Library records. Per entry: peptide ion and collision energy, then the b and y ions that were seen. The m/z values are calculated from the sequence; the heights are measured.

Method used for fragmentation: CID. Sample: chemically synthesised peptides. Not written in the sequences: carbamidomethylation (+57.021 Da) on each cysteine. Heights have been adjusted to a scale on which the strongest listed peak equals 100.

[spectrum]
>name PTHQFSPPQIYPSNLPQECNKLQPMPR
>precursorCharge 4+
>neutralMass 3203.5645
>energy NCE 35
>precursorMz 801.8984
Peak m/z|rel. int.|assignment
446.719|1|b8²⁺
500.265|3|y4
510.749|10|b9²⁺
567.291|13|b10²⁺
611.294|2|b5
636.813|26|y10²⁺
648.822|45|b11²⁺
691.340|16|y17³⁺
698.326|7|b6
700.842|1|y11²⁺
729.035|2|y18³⁺
741.408|3|y6
749.369|11|y12²⁺
771.721|2|y19³⁺
836.423|16|y21³⁺
854.428|5|b15²⁺
859.757|2|b22³⁺
862.932|2|y14²⁺
865.433|5|y22³⁺
892.431|1|b8
902.443|1|b23³⁺
902.954|1|b16²⁺
906.448|4|y15²⁺
934.794|1|b24³⁺
954.975|100|y16²⁺
957.142|4|y24³⁺
1002.829|2|y25³⁺
1020.490|5|b9
1036.506|22|y17²⁺
1093.048|9|y18²⁺
1133.574|5|b10
1205.604|2|y20²⁺
1296.637|4|b11
1297.646|3|y22²⁺

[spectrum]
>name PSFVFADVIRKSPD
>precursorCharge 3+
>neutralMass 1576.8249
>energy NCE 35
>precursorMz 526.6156
Peak m/z|rel. int.|assignment
185.092|6|b2
231.098|7|y2
318.130|3|y3
332.160|4|b3
407.743|21|y7²⁺
431.229|5|b4
446.225|2|y4
465.256|5|y8²⁺
500.775|9|y9²⁺
566.811|1|b10²⁺
574.309|28|y10²⁺
578.297|2|b5
602.326|2|y5
623.843|23|y11²⁺
630.859|3|b11²⁺
649.334|1|b6
674.375|4|b12²⁺
697.377|100|y12²⁺
715.410|3|y6
722.901|1|b13²⁺
740.893|84|y13²⁺
764.361|7|b7
814.478|2|y7
929.505|2|y8

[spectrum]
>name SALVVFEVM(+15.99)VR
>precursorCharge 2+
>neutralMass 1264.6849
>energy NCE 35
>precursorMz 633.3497
Peak m/z|rel. int.|assignment
272.160|21|b3
274.187|10|y2
371.229|35|b4
421.223|30|y3
448.239|2|y7²⁺
470.297|40|b5
497.773|15|y8²⁺
520.291|31|y4
554.315|12|y9²⁺
617.366|21|b6
649.334|29|y5
746.408|20|b7
796.402|100|y6
845.477|18|b8
895.471|80|y7
992.512|13|b9
994.539|17|y8
1091.581|17|b10
1107.623|1|y9

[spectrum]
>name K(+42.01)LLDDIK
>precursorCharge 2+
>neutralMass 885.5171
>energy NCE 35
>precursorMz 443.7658
Peak m/z|rel. int.|assignment
147.113|10|y1
245.629|1|y4²⁺
256.658|3|b4²⁺
260.197|86|y2
284.197|30|b2
302.171|1|y5²⁺
358.713|3|y6²⁺
370.713|2|b6²⁺
375.224|8|y3
397.281|15|b3
490.251|15|y4
512.308|8|b4
603.335|79|y5
627.335|100|b5
716.419|7|y6
740.419|6|b6